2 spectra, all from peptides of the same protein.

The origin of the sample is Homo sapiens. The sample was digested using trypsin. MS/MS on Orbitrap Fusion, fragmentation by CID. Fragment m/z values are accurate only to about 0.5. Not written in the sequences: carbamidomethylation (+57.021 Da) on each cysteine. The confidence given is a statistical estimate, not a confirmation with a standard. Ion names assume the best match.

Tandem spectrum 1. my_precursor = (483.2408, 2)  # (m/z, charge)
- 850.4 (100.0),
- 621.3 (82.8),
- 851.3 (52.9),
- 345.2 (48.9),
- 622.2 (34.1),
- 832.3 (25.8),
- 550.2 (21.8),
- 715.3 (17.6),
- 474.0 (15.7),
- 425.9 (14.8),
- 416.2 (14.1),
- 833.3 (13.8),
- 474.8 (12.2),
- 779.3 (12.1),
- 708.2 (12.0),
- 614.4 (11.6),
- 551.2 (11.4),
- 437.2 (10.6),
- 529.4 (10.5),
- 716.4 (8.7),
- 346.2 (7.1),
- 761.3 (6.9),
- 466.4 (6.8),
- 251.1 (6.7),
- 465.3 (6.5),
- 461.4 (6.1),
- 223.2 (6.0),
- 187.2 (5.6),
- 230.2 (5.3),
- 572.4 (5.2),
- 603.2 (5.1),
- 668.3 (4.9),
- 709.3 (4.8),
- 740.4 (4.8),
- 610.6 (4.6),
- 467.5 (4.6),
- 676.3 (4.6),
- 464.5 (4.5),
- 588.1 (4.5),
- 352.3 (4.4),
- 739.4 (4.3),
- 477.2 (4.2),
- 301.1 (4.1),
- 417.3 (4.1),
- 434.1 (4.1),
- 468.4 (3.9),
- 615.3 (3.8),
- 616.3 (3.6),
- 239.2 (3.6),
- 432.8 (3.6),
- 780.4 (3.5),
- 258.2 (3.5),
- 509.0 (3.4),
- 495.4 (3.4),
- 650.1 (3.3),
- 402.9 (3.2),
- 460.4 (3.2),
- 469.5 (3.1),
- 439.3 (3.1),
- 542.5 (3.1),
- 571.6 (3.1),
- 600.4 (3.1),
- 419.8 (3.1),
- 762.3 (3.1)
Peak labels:
y2 +AP 187.2
y3 +A 258.2
y4 +S 345.2
y5 +A 416.2
y6 +L 529.4
y7 +W 715.3
b2 +SY 251.1
b3 +W 437.2
b4 +L 550.2
b5 +A 621.3
b6 +S 708.2
b7 +A 779.3
b8 +A 850.4
b5-H2O 603.2
b7-H2O 761.3
b8-H2O 832.3
prec-H2O 2+ 474.0
y5 M+1 417.3
b5 M+1 622.2
b6 M+1 709.3
y7 M+1 716.4
b7-H2O M+1 762.3
b7 M+1 780.4
b8-H2O M+1 833.3
b8 M+1 851.3
Candidate peptides: {"SYWLASAAP": "99%"}

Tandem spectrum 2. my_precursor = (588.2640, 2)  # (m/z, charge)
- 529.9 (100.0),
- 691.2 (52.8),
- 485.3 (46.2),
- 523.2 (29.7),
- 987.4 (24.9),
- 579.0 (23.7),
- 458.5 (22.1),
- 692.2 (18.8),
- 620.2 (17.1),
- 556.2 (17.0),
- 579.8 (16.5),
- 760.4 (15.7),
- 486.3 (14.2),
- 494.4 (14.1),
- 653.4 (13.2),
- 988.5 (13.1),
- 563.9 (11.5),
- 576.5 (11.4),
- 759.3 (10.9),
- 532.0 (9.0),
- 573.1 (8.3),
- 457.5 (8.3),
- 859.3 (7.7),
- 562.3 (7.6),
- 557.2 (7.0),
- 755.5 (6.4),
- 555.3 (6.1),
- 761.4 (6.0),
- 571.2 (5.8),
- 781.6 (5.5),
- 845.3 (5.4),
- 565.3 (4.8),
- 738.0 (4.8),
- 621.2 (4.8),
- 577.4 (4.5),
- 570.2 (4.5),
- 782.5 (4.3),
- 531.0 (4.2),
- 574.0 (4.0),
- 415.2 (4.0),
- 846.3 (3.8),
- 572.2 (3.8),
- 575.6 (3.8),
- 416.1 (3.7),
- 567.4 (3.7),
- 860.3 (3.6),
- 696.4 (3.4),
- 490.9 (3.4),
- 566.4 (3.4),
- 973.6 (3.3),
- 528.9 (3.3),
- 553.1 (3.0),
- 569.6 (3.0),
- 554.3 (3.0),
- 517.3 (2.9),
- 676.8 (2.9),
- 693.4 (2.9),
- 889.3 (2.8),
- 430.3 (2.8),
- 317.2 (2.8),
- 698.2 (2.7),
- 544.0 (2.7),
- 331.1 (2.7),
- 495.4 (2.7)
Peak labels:
y3 +QAV 317.2
y5 +PA 485.3
y6 +A 556.2
y8 +CE 845.3
b3 +CAV 331.1
b5 +CE 620.2
b6 +A 691.2
b8 +PA 859.3
b9 +Q 987.4
y5 M+1 486.3
y6 M+1 557.2
b5 M+1 621.2
b6 M+1 692.2
b8 M+1 860.3
b9 M+1 988.5
Candidate peptides: {"CAVCEAPAQAV": "99%"}

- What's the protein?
  Collagen alpha-4(IV) chain (COL4A4, P53420).